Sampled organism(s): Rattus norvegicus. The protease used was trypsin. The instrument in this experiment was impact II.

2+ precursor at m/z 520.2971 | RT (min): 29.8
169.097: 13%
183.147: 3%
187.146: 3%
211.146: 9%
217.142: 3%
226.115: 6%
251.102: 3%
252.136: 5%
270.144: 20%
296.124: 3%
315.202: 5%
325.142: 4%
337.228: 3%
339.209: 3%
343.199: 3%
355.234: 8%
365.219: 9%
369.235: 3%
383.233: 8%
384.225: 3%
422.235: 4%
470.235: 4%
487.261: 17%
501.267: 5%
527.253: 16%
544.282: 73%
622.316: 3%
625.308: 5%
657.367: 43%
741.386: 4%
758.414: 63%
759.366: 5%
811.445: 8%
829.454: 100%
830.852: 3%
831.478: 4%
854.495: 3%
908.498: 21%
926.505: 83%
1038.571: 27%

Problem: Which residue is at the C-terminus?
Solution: Arginine, R.

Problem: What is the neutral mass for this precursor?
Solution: Taking the proton mass 1.00728 off the m/z and then multiplying by 2 gives 1038.580 Da.

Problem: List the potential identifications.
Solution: IPATLGPNTR, 0.99

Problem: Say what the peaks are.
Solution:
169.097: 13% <int(PA)>
183.147: 3% <a2>
187.146: 3% <unknown>
211.146: 9% <b2>
217.142: 3% <unknown>
226.115: 6% <unknown>
251.102: 3% <unknown>
252.136: 5% <int(PAT-H2O)>
270.144: 20% <int(PAT)>
296.124: 3% <unknown>
315.202: 5% <unknown>
325.142: 4% <unknown>
337.228: 3% <unknown>
339.209: 3% <unknown>
343.199: 3% <int(ATLG)>
355.234: 8% <a4>
365.219: 9% <b4-H2O>
369.235: 3% <unknown>
383.233: 8% <b4>
384.225: 3% <unknown>
422.235: 4% <unknown>
470.235: 4% <y4-NH3>
487.261: 17% <y4>
501.267: 5% <unknown>
527.253: 16% <y5-NH3>
544.282: 73% <y5>
622.316: 3% <unknown>
625.308: 5% <unknown>
657.367: 43% <y6>
741.386: 4% <y7-NH3>
758.414: 63% <y7>
759.366: 5% <unknown>
811.445: 8% <y8-H2O>
829.454: 100% <y8>
830.852: 3% <unknown>
831.478: 4% <unknown>
854.495: 3% <unknown>
908.498: 21% <y9-H2O>
926.505: 83% <y9>
1038.571: 27% <unknown>